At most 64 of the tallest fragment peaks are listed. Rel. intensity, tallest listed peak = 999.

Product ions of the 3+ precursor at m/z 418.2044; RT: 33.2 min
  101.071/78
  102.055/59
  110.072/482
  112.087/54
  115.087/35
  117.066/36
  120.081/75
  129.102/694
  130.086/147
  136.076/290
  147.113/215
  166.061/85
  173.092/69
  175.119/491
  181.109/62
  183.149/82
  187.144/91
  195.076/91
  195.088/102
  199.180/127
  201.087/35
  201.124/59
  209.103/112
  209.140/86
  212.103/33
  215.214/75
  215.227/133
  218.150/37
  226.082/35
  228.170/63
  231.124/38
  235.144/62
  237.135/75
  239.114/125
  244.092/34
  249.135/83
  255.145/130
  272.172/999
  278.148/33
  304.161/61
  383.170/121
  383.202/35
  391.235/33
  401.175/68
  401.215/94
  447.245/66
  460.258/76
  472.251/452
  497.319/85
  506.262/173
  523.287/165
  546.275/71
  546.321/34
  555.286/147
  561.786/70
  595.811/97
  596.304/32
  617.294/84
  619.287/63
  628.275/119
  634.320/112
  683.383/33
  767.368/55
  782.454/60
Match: KVYDQM[+15.9949]AEPR, probability 99%
Mass error: -0.3 ppm
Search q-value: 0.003
Observed mass: 1251.591 Da
Residues the ladder does not order: K1-V2
Explained peaks: 175.119 -> y1 | 272.172 -> y2 | 401.215 -> y3 | 472.251 -> y4 | 619.287 -> y5 | 228.170 -> b2 | 391.235 -> b3 | 506.262 -> b4 | 634.320 -> b5 | 255.145 -> y2-NH3 | 383.202 -> y3-H2O | 555.286 -> y5-CH4SO | 617.294 -> b5-NH3 | 101.071 -> immonium Q | 102.055 -> immonium E | 112.087 -> immonium R-NH3 | 136.076 -> immonium Y

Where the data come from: Sample conditions: organism: microbial mat metagenome (Epsilon- and Gammaproteobacteria); material: filamentous microbial biofilm; setting: shallow-water marine gas vent, about 3 m depth; extract: total protein, Laemmli buffer and urea, in-gel trypsin digest; method: label-free nanoLC-MS/MS, C18, Q Exactive HF, data-dependent acquisition. The proteins had been digested by trypsin.